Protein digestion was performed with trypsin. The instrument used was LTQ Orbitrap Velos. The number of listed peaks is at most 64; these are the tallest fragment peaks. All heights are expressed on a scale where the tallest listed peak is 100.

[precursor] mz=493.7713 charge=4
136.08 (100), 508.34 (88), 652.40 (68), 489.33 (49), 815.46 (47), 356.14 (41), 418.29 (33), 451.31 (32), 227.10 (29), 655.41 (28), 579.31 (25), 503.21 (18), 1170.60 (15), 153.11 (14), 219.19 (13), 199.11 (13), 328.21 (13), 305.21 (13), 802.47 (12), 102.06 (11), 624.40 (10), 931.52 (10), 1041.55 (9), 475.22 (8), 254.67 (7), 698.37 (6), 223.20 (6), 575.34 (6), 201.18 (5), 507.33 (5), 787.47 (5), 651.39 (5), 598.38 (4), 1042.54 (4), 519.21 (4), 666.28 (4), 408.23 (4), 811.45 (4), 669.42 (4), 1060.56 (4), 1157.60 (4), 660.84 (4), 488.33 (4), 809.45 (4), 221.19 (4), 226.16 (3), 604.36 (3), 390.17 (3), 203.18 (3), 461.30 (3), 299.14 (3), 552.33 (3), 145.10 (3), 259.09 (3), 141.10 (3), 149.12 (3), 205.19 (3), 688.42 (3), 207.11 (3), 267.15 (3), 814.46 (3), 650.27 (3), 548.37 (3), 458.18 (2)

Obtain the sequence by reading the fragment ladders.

Precursor m/z 493.7713 at 4+ works out to 1971.056 Da neutral mass.

Starting from water plus a proton (19.018), the y series reads from the C-terminus:
y1 451.31: +432.29 = K(+304.21)
y2 508.34: +57.03 = G
y3 655.41: +147.07 = F
y4 802.47: +147.06 = F
y5 931.52: +129.05 = E
y6 1060.56: +129.04 = E
Subtracting the last y ion from MH+: 911.50 = an unresolved gap

b ions read from the N-terminal end; the starting point is a proton (1.007):
b1 418.29: +417.28 = L/I with the terminal +304.21
b2 489.33: +71.04 = A
b3 652.40: +163.07 = Y
b4 815.46: +163.06 = Y
b6 1041.55: +226.09 = a gap that could be E + P
b7 1170.60: +129.05 = E

From b 815.46, y 1060.56 and the neutral mass: 97.05 = P

Spectrum assigned to [iTRAQ8plex]-LAYYPEEFFGK[iTRAQ8plex] (calc. 1971.060 Da). The masses do not tell L from I, so that choice is not read from the ladders.

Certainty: almost certain
Fragment assignments: {"immonium E": 102.06, "immonium Y": 136.08, "int(PE-CO)": 199.11, "y1++": 226.16, "int(PE)": 227.10, "y2++": 254.67, "int(EE)": 259.09, "whole tag": 305.21, "y3++": 328.21, "int(PEE)": 356.14, "int(YPE)": 390.17, "b1": 418.29, "y1": 451.31, "b2": 489.33, "int(PEEF)": 503.21, "y2": 508.34, "int(YPEE)": 519.21, "y7++": 579.31, "a3": 624.40, "b3": 652.40, "y3": 655.41, "y8++": 660.84, "y4": 802.47, "b4": 815.46, "y5": 931.52, "b6": 1041.55, "y6-H2O": 1042.54, "y6": 1060.56, "b7": 1170.60}